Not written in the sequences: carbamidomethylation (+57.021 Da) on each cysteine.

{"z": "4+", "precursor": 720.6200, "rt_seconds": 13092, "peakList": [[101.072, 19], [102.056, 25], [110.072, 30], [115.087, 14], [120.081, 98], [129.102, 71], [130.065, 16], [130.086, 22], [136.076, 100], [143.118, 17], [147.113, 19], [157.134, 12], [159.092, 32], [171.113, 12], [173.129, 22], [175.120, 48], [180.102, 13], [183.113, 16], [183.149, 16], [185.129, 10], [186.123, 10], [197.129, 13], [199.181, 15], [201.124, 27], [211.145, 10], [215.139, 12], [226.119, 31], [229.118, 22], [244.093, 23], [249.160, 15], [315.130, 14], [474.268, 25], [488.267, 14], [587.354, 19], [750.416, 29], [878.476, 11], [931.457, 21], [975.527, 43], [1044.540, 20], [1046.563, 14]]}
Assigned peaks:
175.120	y1
474.268	y4
587.354	y5
750.416	y6
878.476	y7
975.527	y8
488.267	y8²⁺
1046.563	y9
931.457	b9
1044.540	b10
101.072	a2
143.118	int GL-CO
157.134	int LA-CO
171.113	int GL
173.129	int LS-CO
183.113	int LS-H2O
185.129	int LA
201.124	int LS
226.119	int PQ
229.118	int DL
102.056	imm(E)
120.081	imm(F)
136.076	imm(Y)
Putative IDs:
  AGLSLKDMDLVEVN(deam)EAFAPQYLAVER, 50%
  AGLSLKDMDLVEVNEAFAPQYLAVER with an M+1 precursor, 35%
Precursor neutral mass: 2878.451 Da

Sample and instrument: The sample comes from Homo sapiens. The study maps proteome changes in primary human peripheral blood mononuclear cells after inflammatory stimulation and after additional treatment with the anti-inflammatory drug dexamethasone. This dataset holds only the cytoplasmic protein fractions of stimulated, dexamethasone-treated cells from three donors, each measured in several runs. Sample conditions: material: peripheral blood mononuclear cells; treatment: inflammatory stimulation plus dexamethasone; extract: cytoplasmic proteins. Enzyme used for proteolysis: trypsin. Fragmentation was carried out by HCD.